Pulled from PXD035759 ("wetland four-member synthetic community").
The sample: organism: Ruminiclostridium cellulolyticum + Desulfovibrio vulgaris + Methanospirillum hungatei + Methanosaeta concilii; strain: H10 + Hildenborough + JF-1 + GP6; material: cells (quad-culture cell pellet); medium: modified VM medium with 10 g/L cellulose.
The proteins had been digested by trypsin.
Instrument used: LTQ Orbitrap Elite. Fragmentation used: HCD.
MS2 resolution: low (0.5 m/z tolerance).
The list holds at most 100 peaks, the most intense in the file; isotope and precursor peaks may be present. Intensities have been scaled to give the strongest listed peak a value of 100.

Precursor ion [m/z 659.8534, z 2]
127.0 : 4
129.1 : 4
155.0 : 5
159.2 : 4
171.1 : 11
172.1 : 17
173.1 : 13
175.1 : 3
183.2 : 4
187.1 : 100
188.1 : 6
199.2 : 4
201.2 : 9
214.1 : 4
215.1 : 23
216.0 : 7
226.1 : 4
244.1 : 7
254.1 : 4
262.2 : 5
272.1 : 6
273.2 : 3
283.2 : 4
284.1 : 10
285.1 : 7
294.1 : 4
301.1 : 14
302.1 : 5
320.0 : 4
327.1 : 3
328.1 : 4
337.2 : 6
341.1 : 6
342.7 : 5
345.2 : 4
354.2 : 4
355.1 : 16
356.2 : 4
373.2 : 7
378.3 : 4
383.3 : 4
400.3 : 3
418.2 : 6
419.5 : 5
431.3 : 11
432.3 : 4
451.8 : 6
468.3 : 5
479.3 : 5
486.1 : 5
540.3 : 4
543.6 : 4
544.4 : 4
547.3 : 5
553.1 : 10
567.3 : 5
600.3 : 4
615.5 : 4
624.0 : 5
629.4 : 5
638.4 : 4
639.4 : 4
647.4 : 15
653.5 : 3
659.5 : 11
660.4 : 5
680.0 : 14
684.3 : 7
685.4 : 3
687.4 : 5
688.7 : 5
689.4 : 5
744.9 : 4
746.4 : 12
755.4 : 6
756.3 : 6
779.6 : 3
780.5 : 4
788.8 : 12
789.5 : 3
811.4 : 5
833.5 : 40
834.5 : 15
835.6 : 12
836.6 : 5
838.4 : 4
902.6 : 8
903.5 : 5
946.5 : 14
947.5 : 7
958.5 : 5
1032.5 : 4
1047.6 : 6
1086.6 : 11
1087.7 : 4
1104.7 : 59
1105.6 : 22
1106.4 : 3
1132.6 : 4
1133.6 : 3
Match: TIGTISVSEHFK (almost certain, 99%)
PTMs: none; Chemical formula: C59H95N15O19; Precursor mass error: -0.5 ppm; Intensity explained: 49%; Backbone bonds with an ion: 8 of 11; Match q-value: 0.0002; Taxon: Ruminiclostridium cellulolyticum; Measured neutral mass: 1317.692 Da
Assignments: 294.1 is y2; 431.3 is y3; 647.4 is y5; 746.4 is y6; 833.5 is y7; 946.5 is y8; 1047.6 is y9; 1104.7 is y10; 553.1 is y10^2; 215.1 is b2; 272.1 is b3; 373.2 is b4; 129.1 is y1-H2O; 1086.6 is y10-H2O; 254.1 is b3-H2O; 355.1 is b4-H2O; 468.3 is b5-H2O; 187.1 is a2; 244.1 is a3; 345.2 is a4; 432.3 is y3+i; 834.5 is y7+i; 947.5 is y8+i; 1105.6 is y10+i